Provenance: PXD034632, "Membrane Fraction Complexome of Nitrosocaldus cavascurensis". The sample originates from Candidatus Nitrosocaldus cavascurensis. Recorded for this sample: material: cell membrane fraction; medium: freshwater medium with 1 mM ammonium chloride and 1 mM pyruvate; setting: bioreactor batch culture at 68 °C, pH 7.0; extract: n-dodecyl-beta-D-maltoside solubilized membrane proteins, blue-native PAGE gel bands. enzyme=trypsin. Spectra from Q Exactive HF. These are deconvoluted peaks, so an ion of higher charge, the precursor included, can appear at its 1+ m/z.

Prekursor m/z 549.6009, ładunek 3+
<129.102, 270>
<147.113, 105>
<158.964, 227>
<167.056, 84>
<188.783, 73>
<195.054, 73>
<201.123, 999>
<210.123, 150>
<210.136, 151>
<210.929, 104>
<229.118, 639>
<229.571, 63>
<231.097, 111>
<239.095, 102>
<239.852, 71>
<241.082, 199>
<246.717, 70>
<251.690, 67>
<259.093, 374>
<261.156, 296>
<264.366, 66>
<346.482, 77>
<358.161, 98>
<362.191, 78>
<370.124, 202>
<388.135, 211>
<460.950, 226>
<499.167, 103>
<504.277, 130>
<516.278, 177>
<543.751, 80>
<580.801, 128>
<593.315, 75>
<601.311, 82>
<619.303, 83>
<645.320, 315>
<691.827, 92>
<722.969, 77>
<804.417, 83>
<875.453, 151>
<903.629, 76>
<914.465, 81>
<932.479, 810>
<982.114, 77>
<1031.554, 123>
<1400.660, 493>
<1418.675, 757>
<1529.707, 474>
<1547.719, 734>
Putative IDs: {"VEEEEVGAGKDKN(deam)NK": 0.90}
Mods: deamidation on N13; Chemical formula: C67H111N19O29; Monoisotopic mass: 1645.7795 Da; Intensity explained: 77%; Taxon: Candidatus Nitrosocaldus; Measured neutral mass: 1645.781 Da; Order not shown by the fragments: G9-K10, K12-N13
Peak labels:
- 129.102: y_1-H2O
- 147.113: y_1
- 201.123: a_2
- 229.118: b_2
- 231.097: EE-CO internal
- 241.082: EE-H2O internal
- 259.093: EE internal
- 261.156: y_2
- 358.161: b_3
- 370.124: EEE-H2O internal
- 388.135: EEE internal
- 504.277: y_4
- 516.278: y_10++
- 580.801: y_11++
- 619.303: y_5
- 645.320: y_12++
- 804.417: y_7
- 875.453: y_8
- 914.465: y_9-H2O
- 932.479: y_9
- 1031.554: y_10
- 1400.660: y_13-H2O
- 1418.675: y_13
- 1529.707: y_14-H2O
- 1547.719: y_14